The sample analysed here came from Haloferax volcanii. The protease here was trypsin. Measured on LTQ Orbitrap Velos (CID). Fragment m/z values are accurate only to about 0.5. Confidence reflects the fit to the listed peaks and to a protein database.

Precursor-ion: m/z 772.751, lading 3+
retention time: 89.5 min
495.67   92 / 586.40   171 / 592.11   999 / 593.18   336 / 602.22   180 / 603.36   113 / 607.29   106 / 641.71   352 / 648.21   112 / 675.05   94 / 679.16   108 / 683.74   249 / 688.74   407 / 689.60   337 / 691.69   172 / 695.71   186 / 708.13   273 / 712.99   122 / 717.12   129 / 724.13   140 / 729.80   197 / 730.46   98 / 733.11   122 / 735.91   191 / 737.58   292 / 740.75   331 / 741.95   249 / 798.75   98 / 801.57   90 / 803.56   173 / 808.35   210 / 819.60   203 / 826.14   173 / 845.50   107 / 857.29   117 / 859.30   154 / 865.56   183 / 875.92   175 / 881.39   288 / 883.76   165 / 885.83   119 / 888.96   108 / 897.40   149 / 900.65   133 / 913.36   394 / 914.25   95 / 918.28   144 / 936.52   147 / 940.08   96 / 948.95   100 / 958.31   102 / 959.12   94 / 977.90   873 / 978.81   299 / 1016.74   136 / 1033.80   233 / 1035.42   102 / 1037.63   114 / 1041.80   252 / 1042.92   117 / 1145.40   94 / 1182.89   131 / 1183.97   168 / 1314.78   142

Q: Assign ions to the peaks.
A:
592.11,y12^2
607.29,b5
641.71,y13^2
688.74,y7 or y20-18^3
740.75,y15^2
801.57,y8
900.65,y9
913.36,y18^2
936.52,b8
977.90,y19^2
1035.42,b9
1041.80,y20^2
1182.89,y12

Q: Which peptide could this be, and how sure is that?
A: YAQEDETVVVPGKVLGSGVLQK
Confidence in the match: high
Not ruled out: none in contention

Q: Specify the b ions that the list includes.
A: b5, b8 and b9.

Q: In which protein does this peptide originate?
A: Large ribosomal subunit protein eL18 (rpl18e, A0A558G9A3), residues 52 to 73.

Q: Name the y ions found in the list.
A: y8, y9, y12, y13, y15, y18, y19 and y20.